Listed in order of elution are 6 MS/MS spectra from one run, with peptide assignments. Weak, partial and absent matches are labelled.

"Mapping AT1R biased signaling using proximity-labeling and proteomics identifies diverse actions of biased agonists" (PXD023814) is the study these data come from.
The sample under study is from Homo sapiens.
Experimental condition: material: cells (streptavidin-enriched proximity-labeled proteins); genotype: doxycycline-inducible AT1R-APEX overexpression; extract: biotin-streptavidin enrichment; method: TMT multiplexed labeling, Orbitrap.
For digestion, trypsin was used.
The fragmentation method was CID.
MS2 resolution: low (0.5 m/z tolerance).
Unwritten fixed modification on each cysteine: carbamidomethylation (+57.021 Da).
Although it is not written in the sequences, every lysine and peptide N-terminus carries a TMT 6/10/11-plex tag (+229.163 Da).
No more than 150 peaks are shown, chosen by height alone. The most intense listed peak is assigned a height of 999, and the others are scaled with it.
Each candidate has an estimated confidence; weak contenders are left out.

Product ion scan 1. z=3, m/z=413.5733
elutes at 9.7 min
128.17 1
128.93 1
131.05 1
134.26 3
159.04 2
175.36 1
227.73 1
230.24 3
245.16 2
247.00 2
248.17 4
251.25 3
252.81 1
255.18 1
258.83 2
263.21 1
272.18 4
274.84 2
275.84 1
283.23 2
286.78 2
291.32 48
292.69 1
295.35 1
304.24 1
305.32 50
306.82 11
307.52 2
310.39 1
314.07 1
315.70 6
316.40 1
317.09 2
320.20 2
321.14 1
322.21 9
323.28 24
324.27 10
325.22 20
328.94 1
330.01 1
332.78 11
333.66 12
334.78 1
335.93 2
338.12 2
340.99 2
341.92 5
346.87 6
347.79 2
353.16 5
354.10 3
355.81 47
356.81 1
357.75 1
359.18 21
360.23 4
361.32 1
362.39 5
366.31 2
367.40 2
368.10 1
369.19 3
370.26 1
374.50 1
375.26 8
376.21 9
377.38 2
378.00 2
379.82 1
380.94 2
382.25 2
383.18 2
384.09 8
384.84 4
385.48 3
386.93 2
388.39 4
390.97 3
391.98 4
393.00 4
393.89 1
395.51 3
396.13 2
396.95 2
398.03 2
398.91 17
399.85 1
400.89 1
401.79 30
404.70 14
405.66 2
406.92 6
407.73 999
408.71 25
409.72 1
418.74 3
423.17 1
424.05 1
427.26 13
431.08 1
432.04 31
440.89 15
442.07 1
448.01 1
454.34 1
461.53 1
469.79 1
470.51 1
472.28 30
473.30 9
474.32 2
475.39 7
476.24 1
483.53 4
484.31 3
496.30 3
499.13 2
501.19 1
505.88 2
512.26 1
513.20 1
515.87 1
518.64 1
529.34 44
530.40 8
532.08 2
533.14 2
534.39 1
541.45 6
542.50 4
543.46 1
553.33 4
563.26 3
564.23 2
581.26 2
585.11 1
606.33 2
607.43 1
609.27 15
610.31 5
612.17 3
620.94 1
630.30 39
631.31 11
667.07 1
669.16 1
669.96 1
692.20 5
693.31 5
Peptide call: ELHTGSLPR (prob. 95%)
Mods: only the fixed ones
Share of listed intensity explained: 66%
Protein: Acetyl-CoA carboxylase 1 (ACACA, Q13085)
Position in protein: 830-838
Peak assignments:
  407.73 parent-H2O+++
  305.32 b3++
  355.81 b4++
  529.34 y5
  630.30 y6
  359.18 b1
  631.31 y6 isotope
  530.40 y5 isotope
  360.23 b1 isotope

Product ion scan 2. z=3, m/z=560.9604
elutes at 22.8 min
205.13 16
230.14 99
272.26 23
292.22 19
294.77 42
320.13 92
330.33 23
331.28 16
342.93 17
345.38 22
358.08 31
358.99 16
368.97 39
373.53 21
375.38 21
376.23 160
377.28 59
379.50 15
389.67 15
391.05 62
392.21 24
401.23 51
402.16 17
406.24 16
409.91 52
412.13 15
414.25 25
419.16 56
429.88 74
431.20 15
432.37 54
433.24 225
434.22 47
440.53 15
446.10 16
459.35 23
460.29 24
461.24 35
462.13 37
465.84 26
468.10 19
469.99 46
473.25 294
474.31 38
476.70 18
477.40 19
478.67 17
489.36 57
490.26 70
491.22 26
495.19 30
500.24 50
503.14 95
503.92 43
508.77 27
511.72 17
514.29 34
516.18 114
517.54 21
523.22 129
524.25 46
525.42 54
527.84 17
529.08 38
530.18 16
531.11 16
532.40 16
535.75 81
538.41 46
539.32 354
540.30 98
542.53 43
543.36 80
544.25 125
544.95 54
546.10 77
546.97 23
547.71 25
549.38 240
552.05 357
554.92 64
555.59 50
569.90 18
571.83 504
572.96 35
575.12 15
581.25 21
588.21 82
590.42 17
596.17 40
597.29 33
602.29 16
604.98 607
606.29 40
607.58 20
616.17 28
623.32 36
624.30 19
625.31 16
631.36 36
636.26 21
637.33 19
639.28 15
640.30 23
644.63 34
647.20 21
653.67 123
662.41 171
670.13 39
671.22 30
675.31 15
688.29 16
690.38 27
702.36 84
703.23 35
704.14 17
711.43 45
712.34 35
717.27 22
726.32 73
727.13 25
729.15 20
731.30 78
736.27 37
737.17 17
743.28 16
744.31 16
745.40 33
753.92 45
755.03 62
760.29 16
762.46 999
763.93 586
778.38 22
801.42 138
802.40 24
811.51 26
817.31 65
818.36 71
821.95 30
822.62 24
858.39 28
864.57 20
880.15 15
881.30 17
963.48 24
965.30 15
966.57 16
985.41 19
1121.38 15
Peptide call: unidentified

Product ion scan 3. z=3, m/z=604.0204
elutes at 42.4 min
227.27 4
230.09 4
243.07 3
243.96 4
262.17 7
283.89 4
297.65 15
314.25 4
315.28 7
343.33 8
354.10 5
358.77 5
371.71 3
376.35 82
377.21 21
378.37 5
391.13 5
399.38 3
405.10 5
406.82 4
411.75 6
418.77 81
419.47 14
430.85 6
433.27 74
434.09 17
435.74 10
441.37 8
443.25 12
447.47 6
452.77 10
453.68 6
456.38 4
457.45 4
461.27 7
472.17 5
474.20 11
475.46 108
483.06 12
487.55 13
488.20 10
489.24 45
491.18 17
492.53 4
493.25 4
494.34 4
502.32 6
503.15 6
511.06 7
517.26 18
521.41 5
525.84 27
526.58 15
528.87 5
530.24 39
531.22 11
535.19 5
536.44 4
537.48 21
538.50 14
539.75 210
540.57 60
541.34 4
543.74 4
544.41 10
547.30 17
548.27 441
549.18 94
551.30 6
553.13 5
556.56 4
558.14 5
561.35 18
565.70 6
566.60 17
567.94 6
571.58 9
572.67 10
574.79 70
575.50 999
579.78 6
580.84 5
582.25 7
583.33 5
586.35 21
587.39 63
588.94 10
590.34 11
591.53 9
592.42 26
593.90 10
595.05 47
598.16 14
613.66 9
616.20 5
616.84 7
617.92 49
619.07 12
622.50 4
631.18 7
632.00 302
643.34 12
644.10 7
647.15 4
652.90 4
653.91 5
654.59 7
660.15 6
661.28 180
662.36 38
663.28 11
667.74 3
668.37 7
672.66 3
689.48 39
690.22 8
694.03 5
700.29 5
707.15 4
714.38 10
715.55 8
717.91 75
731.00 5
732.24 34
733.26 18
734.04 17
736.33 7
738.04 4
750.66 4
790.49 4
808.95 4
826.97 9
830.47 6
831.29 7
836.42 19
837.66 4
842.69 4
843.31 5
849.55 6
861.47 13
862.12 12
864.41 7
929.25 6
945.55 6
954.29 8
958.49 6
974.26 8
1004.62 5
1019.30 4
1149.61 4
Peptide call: NLHLELEALN[Deamidated]GK (prob. 98%)
Mods: deamidation on N10
Share of listed intensity explained: 68%
Protein: Intersectin-2 (ITSN2, Q9NZM3)
Position in protein: 490-501
Peak assignments:
  575.50 b8++
  548.27 y3
  632.00 b9++
  539.75 b7++
  661.28 y4
  475.46 b6++
  549.18 y3 isotope
  376.35 y1
  418.77 b5++
  717.91 b11++
  433.27 y2
  530.24 y3-H2O
  662.36 y4 isotope
  732.24 y5
  377.21 y1 isotope
  733.26 y5 isotope
  434.09 y2 isotope
  531.22 y3-H2O isotope

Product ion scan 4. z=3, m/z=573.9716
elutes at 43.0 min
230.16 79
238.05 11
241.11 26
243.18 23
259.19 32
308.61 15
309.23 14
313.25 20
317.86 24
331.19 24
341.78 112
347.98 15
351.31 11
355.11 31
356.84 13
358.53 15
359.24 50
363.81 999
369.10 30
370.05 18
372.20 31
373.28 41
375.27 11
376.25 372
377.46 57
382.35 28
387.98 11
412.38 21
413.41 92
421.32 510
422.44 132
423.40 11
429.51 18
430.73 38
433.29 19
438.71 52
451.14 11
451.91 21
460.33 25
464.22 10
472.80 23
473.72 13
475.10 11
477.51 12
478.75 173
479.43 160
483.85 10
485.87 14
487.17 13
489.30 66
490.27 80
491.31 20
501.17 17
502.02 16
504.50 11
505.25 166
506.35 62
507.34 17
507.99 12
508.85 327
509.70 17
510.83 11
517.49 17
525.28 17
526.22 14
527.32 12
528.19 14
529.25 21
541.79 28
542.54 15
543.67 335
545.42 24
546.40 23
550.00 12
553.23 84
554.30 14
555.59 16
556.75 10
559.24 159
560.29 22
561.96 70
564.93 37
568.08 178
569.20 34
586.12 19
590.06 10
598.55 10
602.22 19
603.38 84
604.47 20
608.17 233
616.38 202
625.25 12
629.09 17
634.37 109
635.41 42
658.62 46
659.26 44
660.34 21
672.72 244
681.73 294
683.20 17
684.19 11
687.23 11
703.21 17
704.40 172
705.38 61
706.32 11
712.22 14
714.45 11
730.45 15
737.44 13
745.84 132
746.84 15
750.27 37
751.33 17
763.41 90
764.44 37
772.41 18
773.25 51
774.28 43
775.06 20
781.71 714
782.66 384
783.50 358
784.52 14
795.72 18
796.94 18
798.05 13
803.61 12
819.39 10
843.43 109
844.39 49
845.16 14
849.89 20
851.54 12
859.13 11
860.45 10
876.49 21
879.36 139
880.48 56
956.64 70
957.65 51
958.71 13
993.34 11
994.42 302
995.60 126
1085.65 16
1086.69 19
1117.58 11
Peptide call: no peptide assigned

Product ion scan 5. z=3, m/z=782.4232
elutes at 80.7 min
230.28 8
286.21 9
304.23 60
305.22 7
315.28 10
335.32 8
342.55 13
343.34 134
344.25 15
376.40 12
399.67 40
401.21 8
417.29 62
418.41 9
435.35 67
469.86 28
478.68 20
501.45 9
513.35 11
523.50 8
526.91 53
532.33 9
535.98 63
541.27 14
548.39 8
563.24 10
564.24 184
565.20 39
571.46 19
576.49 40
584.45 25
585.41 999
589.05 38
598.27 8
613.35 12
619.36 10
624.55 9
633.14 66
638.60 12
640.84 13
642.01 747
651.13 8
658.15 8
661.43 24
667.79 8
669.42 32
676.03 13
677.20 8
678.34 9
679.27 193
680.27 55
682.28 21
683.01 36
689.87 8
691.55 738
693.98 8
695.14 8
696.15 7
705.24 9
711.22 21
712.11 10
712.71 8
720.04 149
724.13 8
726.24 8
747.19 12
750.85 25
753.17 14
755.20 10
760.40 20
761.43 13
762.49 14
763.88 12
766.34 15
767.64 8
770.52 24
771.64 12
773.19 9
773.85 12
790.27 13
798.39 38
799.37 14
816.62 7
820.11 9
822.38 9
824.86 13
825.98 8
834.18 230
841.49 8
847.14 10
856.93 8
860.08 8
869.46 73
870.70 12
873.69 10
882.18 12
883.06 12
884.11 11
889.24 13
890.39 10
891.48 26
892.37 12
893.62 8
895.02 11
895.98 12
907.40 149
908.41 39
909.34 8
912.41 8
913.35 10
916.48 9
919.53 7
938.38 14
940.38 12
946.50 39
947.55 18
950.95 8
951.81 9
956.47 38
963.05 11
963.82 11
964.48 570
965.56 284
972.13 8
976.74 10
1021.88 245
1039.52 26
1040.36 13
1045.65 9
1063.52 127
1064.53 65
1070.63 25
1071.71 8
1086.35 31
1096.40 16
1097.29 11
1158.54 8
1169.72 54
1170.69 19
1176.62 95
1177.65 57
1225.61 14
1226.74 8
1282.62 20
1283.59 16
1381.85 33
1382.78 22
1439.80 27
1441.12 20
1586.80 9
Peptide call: IPTGAEASNVLVGEVDFLER (prob. 99%)
Mods: only the fixed ones
Share of listed intensity explained: 80%
Protein: Sodium bicarbonate cotransporter 3 (SLC4A7, Q9Y6M7)
Position in protein: 422-441
Peak assignments:
  585.41 b10++
  642.01 b11++
  691.55 b12++
  964.48 y8
  965.56 y8 isotope
  1021.88 b18++
  834.18 b15++
  679.27 y5
  564.24 y4
  907.40 y7
  720.04 b13++
  343.34 b1
  1063.52 y9
  1176.62 y10
  869.46 b7
  1064.53 y9 isotope
  417.29 y3
  304.23 y2
  1177.65 y10 isotope
  680.27 y5 isotope
  1169.72 b10
  576.49 b10-H2O++
  946.50 y8-H2O
  908.41 y7 isotope
  565.20 y4 isotope
  589.05 y10++
  798.39 b6
  956.47 b8
  1381.85 b12
  669.42 b5
  1086.35 b19++
  891.48 b16++
  1070.63 b9
  661.43 y5-H2O
  770.52 a6
  1382.78 b12 isotope
  1282.62 b11
  760.40 y6-H2O
  1170.69 b10 isotope
  947.55 y8-H2O isotope
  1283.59 b11 isotope
  799.37 b6 isotope
  418.41 y3 isotope
  1071.71 b9 isotope

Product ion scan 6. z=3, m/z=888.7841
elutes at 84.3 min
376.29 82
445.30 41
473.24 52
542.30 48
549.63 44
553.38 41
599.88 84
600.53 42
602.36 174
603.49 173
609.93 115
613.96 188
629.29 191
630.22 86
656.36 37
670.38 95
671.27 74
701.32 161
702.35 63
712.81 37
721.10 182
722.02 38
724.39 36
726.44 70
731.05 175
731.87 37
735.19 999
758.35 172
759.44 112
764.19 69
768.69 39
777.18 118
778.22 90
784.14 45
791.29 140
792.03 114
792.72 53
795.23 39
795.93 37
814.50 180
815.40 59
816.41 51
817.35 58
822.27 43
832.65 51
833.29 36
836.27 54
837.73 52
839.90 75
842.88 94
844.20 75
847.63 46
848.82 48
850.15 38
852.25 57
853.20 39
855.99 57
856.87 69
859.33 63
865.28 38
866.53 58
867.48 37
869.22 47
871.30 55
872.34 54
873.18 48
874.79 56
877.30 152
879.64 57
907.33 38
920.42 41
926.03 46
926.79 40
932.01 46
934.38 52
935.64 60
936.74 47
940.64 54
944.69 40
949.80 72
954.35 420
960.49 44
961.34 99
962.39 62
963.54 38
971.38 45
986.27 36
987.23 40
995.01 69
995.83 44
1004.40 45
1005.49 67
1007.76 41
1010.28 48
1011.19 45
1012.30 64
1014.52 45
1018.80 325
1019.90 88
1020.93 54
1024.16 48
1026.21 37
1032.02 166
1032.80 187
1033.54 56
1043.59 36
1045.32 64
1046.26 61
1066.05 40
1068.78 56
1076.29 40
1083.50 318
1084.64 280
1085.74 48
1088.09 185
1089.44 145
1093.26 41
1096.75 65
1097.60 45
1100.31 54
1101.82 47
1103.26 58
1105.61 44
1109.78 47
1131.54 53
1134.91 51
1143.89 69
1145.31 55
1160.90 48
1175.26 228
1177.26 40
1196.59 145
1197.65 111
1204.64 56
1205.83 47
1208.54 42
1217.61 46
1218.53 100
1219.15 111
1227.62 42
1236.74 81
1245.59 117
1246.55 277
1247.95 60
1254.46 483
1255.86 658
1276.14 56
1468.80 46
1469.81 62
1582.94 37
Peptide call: SGVEVLFNELEIPVEEYSFGR and a sodium ion in place of a proton (+21.982 Da), position not fixed by the fragments (prob. 90%)
Protein: Unconventional myosin-Ib (MYO1B, O43795)
Position in protein: 662-682
Peak assignments:
  735.19 b11++
  954.35 b15++
  1018.80 b16++
  1083.50 y9
  629.29 y5
  814.50 b6
  731.05 y12++
  602.36 b4
  758.35 y6
  1032.02 y17++
  701.32 b5
  1196.59 y10
  791.29 b12++
  1245.59 b20++
  1197.65 y10 isotope
  630.22 y5 isotope
  1236.74 b20-H2O++
  702.35 b5 isotope
  815.40 b6 isotope
  1204.64 b9
  473.24 b3
  1205.83 b9 isotope
  1468.80 b11
  445.30 a3